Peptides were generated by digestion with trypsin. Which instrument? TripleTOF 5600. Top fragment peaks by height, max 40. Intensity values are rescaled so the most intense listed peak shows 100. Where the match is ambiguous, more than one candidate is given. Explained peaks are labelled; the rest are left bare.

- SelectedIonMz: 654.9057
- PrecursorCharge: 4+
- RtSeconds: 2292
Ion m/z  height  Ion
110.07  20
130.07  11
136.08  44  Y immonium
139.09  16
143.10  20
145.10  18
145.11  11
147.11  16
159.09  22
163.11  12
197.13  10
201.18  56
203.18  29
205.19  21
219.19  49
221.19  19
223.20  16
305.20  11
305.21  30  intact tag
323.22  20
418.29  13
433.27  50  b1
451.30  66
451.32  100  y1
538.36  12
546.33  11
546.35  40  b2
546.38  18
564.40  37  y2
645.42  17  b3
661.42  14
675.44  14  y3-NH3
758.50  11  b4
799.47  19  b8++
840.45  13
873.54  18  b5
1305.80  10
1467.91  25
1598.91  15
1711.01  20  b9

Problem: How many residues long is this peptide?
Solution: Residues: 14.

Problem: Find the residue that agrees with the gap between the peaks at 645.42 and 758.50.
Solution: That is a gap of 113.08, so it matches leucine or isoleucine (L/I) (residue mass 113.08).

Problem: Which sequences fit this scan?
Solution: [iTRAQ8plex]-QIVLDK[iTRAQ8plex]YELLTQLK[iTRAQ8plex]
Probability: 0.99
Other candidates: none